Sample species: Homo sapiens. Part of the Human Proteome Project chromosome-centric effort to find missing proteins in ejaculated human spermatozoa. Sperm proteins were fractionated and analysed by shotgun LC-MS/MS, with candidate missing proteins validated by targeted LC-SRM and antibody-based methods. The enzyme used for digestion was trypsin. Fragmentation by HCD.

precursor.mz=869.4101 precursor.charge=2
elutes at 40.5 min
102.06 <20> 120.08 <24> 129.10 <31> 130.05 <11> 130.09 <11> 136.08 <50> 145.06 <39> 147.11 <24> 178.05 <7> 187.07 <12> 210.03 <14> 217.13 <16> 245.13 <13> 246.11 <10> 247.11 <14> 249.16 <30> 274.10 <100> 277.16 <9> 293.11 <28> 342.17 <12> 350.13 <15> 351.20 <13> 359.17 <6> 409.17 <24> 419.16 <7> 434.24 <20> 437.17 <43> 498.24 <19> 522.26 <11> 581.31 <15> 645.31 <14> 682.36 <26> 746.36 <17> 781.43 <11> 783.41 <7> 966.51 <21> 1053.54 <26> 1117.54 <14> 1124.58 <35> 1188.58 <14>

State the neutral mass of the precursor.
1736.806 Da; that is (m/z − 1.00728) times 2.

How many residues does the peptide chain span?
Peptide length = 16 residues.

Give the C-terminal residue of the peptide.
K (lysine).

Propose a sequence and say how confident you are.
SGEYIASGQVTFM[+15.9949]GFK
Confidence in the match: firm

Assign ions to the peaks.
b3 274.10, Y immonium 136.08, b4 437.17, b2 145.06, y11-64 1124.58, y1-18 129.10, int(EY) 293.11, y6-64 682.36, y10-64 1053.54, y1 147.11, a4 409.17, F immonium 120.08, y9-64 966.51, y4-64 434.24, E immonium 102.06, y4 498.24, y6 746.36, int(GEY) 350.13, y5-64 581.31, y10 1117.54, y11 1188.58, y5 645.31, y3 351.20, int(GE) 187.07, y7-64 781.43, y1-17 130.09, a3 246.11, y2-17 277.16, b4-18 419.16

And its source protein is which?
Cilia- and flagella-associated protein 52 (CFAP52, Q8N1V2), residues 75 to 90.